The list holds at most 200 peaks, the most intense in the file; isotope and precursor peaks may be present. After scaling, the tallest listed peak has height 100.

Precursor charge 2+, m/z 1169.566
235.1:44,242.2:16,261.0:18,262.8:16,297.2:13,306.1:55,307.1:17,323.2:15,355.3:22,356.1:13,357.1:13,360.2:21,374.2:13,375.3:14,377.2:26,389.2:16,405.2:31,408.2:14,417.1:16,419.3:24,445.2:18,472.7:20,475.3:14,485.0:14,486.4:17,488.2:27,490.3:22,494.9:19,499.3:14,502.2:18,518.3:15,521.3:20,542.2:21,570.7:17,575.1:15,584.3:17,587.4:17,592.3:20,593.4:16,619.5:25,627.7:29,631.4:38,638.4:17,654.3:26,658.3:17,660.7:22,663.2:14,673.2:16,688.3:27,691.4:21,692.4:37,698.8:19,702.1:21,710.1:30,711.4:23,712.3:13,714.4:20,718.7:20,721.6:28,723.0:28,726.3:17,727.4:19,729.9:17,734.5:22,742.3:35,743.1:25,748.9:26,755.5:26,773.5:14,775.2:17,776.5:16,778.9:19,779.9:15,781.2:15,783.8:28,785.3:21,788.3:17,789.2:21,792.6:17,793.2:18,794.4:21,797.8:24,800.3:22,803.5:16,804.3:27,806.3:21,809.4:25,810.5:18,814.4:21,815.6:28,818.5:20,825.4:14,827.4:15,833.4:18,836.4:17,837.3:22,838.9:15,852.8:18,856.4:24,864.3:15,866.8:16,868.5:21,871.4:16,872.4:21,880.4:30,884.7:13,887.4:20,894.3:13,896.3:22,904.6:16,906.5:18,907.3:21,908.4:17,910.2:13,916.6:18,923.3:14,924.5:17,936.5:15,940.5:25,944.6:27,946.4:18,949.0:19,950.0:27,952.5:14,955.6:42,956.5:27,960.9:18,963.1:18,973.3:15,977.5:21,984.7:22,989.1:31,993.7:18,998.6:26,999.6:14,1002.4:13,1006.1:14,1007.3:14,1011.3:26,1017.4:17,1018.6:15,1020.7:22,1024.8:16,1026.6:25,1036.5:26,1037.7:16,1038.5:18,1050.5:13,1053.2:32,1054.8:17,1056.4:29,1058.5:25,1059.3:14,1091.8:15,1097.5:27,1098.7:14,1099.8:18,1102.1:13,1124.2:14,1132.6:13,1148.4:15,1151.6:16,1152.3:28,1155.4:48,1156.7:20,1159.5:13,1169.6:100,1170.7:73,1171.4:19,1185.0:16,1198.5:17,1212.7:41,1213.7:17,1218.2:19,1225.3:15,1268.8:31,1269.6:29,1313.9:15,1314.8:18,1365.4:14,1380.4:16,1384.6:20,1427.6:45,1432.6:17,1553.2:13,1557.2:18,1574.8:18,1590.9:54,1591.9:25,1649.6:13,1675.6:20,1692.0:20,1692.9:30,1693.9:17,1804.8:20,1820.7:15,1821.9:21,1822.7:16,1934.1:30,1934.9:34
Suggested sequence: YAAVLETYNTDAASFEAFLNK (99%)
Mods: none | Backbone bonds with an ion: 18 of 20 | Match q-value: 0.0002 | Measured neutral mass: 2337.117 Da
Peak identities: {"261.0": "y2 +NK", "374.2": "y3 +L", "521.3": "y4 +F", "592.3": "y5 +A", "721.6": "y6 +E", "868.5": "y7 +F", "955.6": "y8 +S", "1026.6": "y9 +A", "1097.5": "y10 +A", "1212.7": "y11 +D", "1313.9": "y12 +T", "1427.6": "y13 +N", "1590.9": "y14 +Y", "1692.0": "y15 +T", "1820.7": "y16 +E", "1934.1": "y17 +L", "235.1": "b2 +YA", "306.1": "b3 +A", "405.2": "b4 +V", "518.3": "b5 +L", "956.5": "y8 13C", "1098.7": "y10 13C", "1213.7": "y11 13C", "1591.9": "y14 13C", "1934.9": "y17 13C"}

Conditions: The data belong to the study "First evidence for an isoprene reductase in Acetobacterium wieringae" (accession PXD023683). Sample details: organism: enrichment culture (Acetobacterium wieringae and Comamonas sp.); material: cells; medium: H2/bicarbonate minimal medium; treatment: no isoprene; time: 10 days. Cleavage enzyme: trypsin. Recorded with HCD fragmentation (instrument: Orbitrap Fusion Lumos). Fragments were measured at unit resolution, so match them within 0.5 m/z.